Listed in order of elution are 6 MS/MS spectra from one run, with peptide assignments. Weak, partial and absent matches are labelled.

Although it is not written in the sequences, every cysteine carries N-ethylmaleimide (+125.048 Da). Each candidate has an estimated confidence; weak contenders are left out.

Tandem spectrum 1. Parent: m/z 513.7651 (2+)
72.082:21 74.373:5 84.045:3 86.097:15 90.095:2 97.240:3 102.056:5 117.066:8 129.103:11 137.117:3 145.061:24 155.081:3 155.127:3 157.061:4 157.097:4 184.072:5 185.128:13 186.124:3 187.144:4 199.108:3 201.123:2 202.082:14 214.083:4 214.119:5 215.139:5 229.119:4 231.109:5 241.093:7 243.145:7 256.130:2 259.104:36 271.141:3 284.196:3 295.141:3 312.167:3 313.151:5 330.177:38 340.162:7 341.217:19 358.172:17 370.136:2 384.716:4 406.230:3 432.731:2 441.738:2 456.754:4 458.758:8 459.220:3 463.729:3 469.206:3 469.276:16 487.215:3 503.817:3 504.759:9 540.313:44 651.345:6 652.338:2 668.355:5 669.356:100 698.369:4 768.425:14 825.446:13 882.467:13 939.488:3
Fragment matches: y_1 = 185.128 | y_2 = 284.196 | y_3 = 341.217 | y_4 = 469.276 | y_5 = 540.313 | y_6 = 669.356 | y_7 = 768.425 | y_7 2+ = 384.716 | y_8 = 825.446 | y_9 = 882.467 | y_9 2+ = 441.738 | y_10 = 939.488 | b_2 = 145.061 | b_3 = 202.082 | b_4 = 259.104 | b_5 = 358.172 | b_6 = 487.215 | y_6-H2O = 651.345 | y_9-H2O 2+ = 432.731 | b_3-H2O = 184.072 | b_4-H2O = 241.093 | b_5-H2O = 340.162 | b_6-H2O = 469.206 | a_2 = 117.066 | a_4 = 231.109 | a_5 = 330.177 | a_6 = 459.220 | prec-H2O 2+ = 504.759 | int(GV-CO) = 129.103 | int(GV) = 157.097 | int(VE-CO) = 201.123 | int(GGV) = 214.119 | int(VE) = 229.119 | int(GGGV) = 271.141 | imm V = 72.082 | imm E-H2O = 84.045 | imm E = 102.056
Candidate peptides:
  SGGGVEAQGVR(+10) - 99%
Explained intensity: 82%; Backbone bonds with an ion: 10 of 10; Protein: Zinc finger protein ZPR1 (Zpr1, Q9W379); Precursor neutral mass: 1025.516 Da; Order not shown by the fragments: none

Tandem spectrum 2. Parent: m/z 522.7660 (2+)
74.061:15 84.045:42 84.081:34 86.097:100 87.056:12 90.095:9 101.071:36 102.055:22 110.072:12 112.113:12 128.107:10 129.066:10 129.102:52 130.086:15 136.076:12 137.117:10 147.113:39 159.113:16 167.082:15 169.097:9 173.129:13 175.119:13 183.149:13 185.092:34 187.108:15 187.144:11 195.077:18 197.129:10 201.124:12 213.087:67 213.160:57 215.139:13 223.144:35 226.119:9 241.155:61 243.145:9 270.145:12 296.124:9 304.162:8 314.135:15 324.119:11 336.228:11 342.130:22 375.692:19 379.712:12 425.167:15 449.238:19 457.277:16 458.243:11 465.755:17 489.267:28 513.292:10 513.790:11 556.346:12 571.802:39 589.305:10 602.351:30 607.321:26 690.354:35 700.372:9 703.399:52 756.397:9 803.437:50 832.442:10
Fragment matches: y_1 = 147.113 | y_4 = 489.267 | y_5 = 602.351 | y_6 = 703.399 | y_7 = 832.442 | b_2 = 213.087 | b_3 = 342.130 | y_1-H2O = 129.102 | y_1-NH3 = 130.086 | b_2-H2O = 195.077 | b_3-H2O = 324.119 | b_4-H2O = 425.167 | a_2 = 185.092 | a_3 = 314.135 | imm T = 74.061 | imm E-H2O = 84.045 | imm K-NH3 = 84.081 | imm L/I = 86.097 | imm N = 87.056 | imm E = 102.055
Candidate peptides:
  (+26)-EGETLENVK - 50%
  anything else - 50%
Precursor neutral mass: 1043.517 Da

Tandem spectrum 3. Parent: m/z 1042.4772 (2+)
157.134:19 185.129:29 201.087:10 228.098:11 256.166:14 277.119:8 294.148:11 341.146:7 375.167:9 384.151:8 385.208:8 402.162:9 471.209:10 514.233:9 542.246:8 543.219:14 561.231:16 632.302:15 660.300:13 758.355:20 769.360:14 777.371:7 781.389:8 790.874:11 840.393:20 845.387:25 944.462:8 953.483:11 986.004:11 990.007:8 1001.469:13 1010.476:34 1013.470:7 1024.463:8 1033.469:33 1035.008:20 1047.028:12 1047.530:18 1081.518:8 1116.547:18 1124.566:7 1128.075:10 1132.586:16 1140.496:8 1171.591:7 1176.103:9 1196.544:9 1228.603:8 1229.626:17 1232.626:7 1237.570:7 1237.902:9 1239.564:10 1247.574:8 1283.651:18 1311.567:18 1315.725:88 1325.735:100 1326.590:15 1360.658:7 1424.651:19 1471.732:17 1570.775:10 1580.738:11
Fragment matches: y_2 = 294.148 | y_4 = 514.233 | y_6 = 758.355 | y_7 = 845.387 | y_8 = 944.462 | y_9 = 1081.518 | y_10 = 1196.544 | y_11 = 1311.567 | y_12 = 1424.651 | y_14 = 1580.738 | y_14 2+ = 790.874 | b_3 = 228.098 | b_4 = 375.167 | b_6 = 561.231 | b_7 = 660.300 | b_11 = 1140.496 | b_12 = 1239.564 | b_13 = 1326.590 | y_2-NH3 = 277.119 | y_7-CH4SO = 781.389 | y_11-CH4SO = 1247.574 | y_12-CH4SO = 1360.658 | b_6-H2O = 543.219 | a_7 = 632.302 | prec-CH4SO 2+ = 1010.476 | prec-H2O 2+ = 1033.469 | int(GVID) = 385.208
Candidate peptides:
  (ac)-GGAFEGVIDDHVSPFGYM(ox)K - 80%
  anything else - 20%
Precursor neutral mass: 2082.940 Da

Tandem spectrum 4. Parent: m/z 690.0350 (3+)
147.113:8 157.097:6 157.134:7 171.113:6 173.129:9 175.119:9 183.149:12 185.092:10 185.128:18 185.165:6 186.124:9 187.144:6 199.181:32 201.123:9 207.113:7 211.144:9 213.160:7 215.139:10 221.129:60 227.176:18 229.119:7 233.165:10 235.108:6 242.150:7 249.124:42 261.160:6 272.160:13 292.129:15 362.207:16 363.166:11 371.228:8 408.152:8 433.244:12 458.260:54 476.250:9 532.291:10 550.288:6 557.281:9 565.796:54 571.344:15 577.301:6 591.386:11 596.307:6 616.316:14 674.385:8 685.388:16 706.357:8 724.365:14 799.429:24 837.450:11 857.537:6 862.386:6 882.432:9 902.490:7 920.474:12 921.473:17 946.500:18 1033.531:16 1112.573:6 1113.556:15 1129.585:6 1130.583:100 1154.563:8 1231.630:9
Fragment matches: y_1 = 185.128 | y_2 = 272.160 | y_3 = 371.228 | y_4 = 458.260 | y_5 = 571.344 | y_6 = 685.388 | y_7 = 799.429 | y_8 = 946.500 | y_9 = 1033.531 | y_10 = 1130.583 | y_10 2+ = 565.796 | y_11 = 1231.630 | y_11 2+ = 616.316 | b_2 = 249.124 | b_3 = 362.207 | b_4 = 433.244 | b_5 = 596.307 | b_6 = 724.365 | b_7 = 837.450 | y_10-H2O = 1112.573 | y_10-NH3 = 1113.556 | y_10-NH3 2+ = 557.281 | b_6-H2O = 706.357 | b_8-NH3 = 921.473 | a_2 = 221.129 | int(PS-CO) = 157.097 | int(IS-CO) = 173.129 | int(PS) = 185.092 | int(LT-CO) = 187.144 | int(IS) = 201.123 | int(AY-CO) = 207.113 | int(LT) = 215.139 | int(FI-CO) = 233.165 | int(AY) = 235.108 | int(QL) = 242.150 | int(FI) = 261.160 | int(YQ) = 292.129 | int(AYQ) = 363.166 | int(IAYQ) = 476.250
Candidate peptides:
  TFIAYQLTPSFNNISVSR(+10) - 90%
Explained intensity: 75%; Backbone bonds with an ion: 16 of 17; Protein: Sorting nexin (SH3PX1, Q9NCC3); Precursor neutral mass: 2067.083 Da; Order not shown by the fragments: T1-F2

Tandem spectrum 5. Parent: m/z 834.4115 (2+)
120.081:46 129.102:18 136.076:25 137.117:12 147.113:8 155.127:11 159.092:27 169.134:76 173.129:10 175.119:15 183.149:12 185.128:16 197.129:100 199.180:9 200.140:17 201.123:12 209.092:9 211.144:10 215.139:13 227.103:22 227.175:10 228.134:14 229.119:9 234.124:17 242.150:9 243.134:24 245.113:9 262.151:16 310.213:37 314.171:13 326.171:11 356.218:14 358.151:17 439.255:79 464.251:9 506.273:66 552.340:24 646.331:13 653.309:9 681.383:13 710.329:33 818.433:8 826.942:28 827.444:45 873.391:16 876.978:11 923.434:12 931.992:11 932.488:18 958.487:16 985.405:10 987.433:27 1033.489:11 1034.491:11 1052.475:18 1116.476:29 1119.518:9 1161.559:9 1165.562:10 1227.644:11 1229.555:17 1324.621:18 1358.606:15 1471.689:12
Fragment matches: y_1 = 175.119 | y_2 = 262.151 | y_4 = 506.273 | y_5 = 653.309 | y_6 = 710.329 | y_7 = 873.391 | y_8 = 987.433 | y_9 = 1116.476 | y_10 = 1229.555 | y_11 = 1358.606 | y_12 = 1471.689 | b_2 = 197.129 | b_3 = 310.213 | b_4 = 439.255 | b_5 = 552.340 | b_6 = 681.383 | b_8 = 958.487 | y_6-CH4SO = 646.331 | y_8-CH4SO = 923.434 | y_9-CH4SO = 1052.475 | y_10-CH4SO = 1165.562 | a_2 = 169.134 | int(IE-CO) = 215.139 | int(IE) = 243.134 | int(IEL) = 356.218 | imm F = 120.081 | imm Y = 136.076
Candidate peptides:
  (+26)-AVIELENYGM(ox)PFSR - 90%
Explained intensity: 60%; Backbone bonds with an ion: 11 of 13; Protein: Succinate dehydrogenase [ubiquinone] flavoprotein subunit, mitochondrial (SdhA, Q94523); Precursor neutral mass: 1666.808 Da; Order not shown by the fragments: A1-V2, P11-F12

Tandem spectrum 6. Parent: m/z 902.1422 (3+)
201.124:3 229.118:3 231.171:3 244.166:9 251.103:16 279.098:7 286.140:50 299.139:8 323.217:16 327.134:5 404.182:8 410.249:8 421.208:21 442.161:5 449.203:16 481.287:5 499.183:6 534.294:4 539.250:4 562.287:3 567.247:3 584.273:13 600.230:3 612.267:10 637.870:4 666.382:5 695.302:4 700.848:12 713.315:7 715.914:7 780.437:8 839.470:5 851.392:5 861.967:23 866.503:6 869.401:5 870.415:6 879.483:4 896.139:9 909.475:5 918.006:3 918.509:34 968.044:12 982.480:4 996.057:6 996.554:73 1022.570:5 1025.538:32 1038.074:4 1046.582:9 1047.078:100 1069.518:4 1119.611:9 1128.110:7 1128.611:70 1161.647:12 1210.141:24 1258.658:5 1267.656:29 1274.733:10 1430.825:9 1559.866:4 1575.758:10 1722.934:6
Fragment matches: y_3 = 323.217 | y_4 = 410.249 | y_5 = 481.287 | y_9 = 839.470 | y_11 = 1025.538 | y_12 = 1161.647 | y_13 = 1274.733 | y_13 2+ = 637.870 | y_15 = 1430.825 | y_15 2+ = 715.914 | y_16 = 1559.866 | y_16 2+ = 780.437 | y_17 = 1722.934 | y_17 2+ = 861.967 | y_18 2+ = 918.509 | y_19 2+ = 968.044 | y_20 2+ = 996.554 | y_21 2+ = 1047.078 | y_22 2+ = 1128.611 | y_23 2+ = 1210.141 | y_24 2+ = 1267.656 | b_3 = 286.140 | b_4 = 449.203 | b_5 = 612.267 | b_6 = 713.315 | b_8 = 869.401 | y_21-H2O 2+ = 1038.074 | y_22-H2O 2+ = 1119.611 | y_24-H2O 2+ = 1258.658 | b_6-H2O = 695.302 | b_8-H2O = 851.392 | a_4 = 421.208 | a_5 = 584.273 | prec-H2O 3+ = 896.139 | int(TV) = 201.124 | int(LD) = 229.118 | int(DY-CO) = 251.103 | int(DY) = 279.098 | int(YY-CO) = 299.139 | int(YY) = 327.134 | int(DYY) = 442.161
Candidate peptides:
  GLDYYTGVIYEGVLK(+8)GESATVASPAK(+8) - 99%
Explained intensity: 84%; Backbone bonds with an ion: 17 of 25; Protein: histidine--tRNA ligase (HisRS, Q8IQX8); Precursor neutral mass: 2703.405 Da; Order not shown by the fragments: G1-L2, G12-V13, G16-E17, S18-V21, P24-K26

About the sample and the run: The sample originates from Drosophila melanogaster. Conditions of this sample: strain: S2R+; material: cells; silac mix: Hakai knockdown (heavy) vs lacZ control knockdown (light), forward. The proteins had been digested by trypsin. Instrument = Q Exactive Plus; fragmentation = HCD.